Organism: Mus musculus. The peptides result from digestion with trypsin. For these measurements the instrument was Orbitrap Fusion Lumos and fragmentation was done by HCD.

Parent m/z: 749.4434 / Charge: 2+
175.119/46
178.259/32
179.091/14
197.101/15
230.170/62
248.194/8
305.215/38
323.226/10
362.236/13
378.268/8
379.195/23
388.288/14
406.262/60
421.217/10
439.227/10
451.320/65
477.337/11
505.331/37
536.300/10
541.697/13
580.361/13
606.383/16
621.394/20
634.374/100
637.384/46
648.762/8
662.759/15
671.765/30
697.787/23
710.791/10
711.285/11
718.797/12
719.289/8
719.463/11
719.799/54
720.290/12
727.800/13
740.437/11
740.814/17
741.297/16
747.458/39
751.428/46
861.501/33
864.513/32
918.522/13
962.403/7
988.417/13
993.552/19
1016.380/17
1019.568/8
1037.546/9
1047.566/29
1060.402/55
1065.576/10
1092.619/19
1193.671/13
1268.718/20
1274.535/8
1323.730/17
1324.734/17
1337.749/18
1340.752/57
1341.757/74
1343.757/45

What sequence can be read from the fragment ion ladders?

From precursor m/z 749.4434 and charge 2+, the neutral mass comes to 1496.872 Da.

Beginning at water plus a proton (19.018), read the y ions from the C-terminus:
y1 451.320: +432.302 = K(+304.21)
y2 580.361: +129.041 = E
y3 637.384: +57.023 = G
y4 751.428: +114.044 = N
y5 864.513: +113.085 = L/I
y6 993.552: +129.039 = E
y7 1092.619: +99.067 = V
Intact peptide (MH+) less the final y ion: 405.26 = T with the terminal +304.21

b ions read from the N-terminal end; the starting point is a proton (1.007):
b1 406.262: +405.255 = T with the terminal +304.21
b2 505.331: +99.069 = V
b3 634.374: +129.043 = E
b4 747.458: +113.084 = L/I
b5 861.501: +114.043 = N
b6 918.522: +57.021 = G
b7 1047.566: +129.044 = E
The whole peptide (MH+ - H2O) lies 432.30 above the last b ion, matching K(+304.21)

We match the spectrum to (+304.21)-TVEINGEK(+304.21), calculated mass 1496.870 Da. The steps do not tell L from I, so the letters chosen there are not shown by the ladders.

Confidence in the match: 99%
Peak labels: 634.37 -> b3, 451.32 -> y1, 406.26 -> b1, 637.38 -> y3, 751.43 -> y4, 747.46 -> b4, 305.22 -> cleaved tag, 505.33 -> b2, 861.50 -> b5, 864.51 -> y5, 1047.57 -> b7, 993.55 -> y6, 1092.62 -> y7, 606.38 -> a3, 580.36 -> y2, 918.52 -> b6, 740.44 -> precursor-H2O++, 719.46 -> a4, 477.34 -> a2, 1019.57 -> a7, 378.27 -> a1